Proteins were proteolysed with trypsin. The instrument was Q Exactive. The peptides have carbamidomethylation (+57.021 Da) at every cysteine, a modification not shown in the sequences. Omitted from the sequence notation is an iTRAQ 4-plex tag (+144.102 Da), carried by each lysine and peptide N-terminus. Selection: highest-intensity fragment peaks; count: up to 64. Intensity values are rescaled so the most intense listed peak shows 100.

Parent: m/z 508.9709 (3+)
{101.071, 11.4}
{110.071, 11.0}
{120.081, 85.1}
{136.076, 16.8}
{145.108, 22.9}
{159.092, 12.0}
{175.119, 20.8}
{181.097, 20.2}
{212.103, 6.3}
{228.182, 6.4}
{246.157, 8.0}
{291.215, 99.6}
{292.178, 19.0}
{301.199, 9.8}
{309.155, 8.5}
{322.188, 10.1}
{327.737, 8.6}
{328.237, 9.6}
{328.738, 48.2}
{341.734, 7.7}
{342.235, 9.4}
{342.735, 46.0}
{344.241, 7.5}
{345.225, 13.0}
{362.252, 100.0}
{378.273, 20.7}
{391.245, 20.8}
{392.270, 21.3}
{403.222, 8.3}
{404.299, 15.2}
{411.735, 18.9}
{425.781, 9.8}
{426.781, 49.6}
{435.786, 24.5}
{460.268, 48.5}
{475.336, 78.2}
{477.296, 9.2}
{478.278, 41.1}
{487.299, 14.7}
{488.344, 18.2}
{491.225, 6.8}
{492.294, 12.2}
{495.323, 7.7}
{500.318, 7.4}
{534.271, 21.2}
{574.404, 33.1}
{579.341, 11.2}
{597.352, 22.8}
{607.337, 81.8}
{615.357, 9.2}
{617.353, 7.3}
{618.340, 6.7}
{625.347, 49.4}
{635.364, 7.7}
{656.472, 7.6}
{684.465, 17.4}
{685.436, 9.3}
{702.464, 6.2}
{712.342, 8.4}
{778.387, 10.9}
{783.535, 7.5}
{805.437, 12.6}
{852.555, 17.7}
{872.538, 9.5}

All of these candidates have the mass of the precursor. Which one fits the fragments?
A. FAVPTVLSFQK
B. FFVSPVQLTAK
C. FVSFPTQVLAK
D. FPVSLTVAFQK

FVSFPTQVLAK, labeled C. The number of matched b and y ions is 3 for A, 4 for B, 9 for C and 2 for D.

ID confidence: very strong, 99%
Peak identities: 101.071 is immonium Q; 120.081 is immonium F; 145.108 is whole tag; 291.215 is y1; 292.178 is b1; 344.241 is y2-H2O; 345.225 is y2-NH3; 362.252 is y2; 391.245 is b2; 460.268 is b3-H2O; 475.336 is y3; 478.278 is b3; 574.404 is y4; 597.352 is a4; 607.337 is b4-H2O; 625.347 is b4; 685.436 is y5-NH3; 702.464 is y5; 805.437 is b6-H2O